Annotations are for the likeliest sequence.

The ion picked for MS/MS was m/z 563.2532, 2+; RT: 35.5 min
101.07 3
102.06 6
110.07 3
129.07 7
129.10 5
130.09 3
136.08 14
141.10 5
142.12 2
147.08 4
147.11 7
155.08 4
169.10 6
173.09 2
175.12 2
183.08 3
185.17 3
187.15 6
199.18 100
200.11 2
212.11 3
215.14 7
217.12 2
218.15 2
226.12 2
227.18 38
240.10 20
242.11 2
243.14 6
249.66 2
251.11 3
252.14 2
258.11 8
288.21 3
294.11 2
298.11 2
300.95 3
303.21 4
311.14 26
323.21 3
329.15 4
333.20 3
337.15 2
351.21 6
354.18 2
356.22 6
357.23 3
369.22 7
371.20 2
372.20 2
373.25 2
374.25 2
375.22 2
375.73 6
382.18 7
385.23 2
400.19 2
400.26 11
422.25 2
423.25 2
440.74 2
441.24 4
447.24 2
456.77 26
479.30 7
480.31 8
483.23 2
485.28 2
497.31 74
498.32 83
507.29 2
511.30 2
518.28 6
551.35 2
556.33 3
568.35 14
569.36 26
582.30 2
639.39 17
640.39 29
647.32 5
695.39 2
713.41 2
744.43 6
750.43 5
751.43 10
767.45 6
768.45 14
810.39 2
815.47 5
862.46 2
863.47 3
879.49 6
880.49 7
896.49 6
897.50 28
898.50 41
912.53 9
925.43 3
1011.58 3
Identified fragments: y1 (147.11); y2 (333.20); y3 (447.24); y4 (518.28); y5 (647.32); y6 (810.39); y1-H2O (129.10); y1-NH3 (130.09); b2-H2O (183.08); b3-H2O (298.11); a1 (102.06); a2 (173.09); Imm-Y (136.08)
Assignment: EADYEANWK
Confidence: very likely, 90%
Mods: none; Calculated mass: 1124.4775 Da; Mass error: +12.8 ppm; Explained intensity: 7%; Cleavages seen: 6 of 8; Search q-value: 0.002; Neutral mass: 1124.492 Da; Residues the ladder does not order: E1-D3
Apparently also in the isolation window: LIEQAAPPGVK, charge 2, m/z 561.84; its peaks: b2 (227.18); y3 (303.21); b3 (356.22); y4 (400.26); y5 (497.31); y6 (568.35); y7 (639.39); y8 (767.45); y9 (896.49)

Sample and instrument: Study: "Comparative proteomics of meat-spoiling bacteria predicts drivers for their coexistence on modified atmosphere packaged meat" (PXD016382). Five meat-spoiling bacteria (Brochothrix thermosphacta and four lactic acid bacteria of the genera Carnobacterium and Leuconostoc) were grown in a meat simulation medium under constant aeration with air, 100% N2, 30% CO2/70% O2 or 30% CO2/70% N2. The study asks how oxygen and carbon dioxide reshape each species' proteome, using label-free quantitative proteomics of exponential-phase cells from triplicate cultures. The proteins had been digested by trypsin. For these measurements the instrument was Q Exactive HF-X and fragmentation was done by HCD.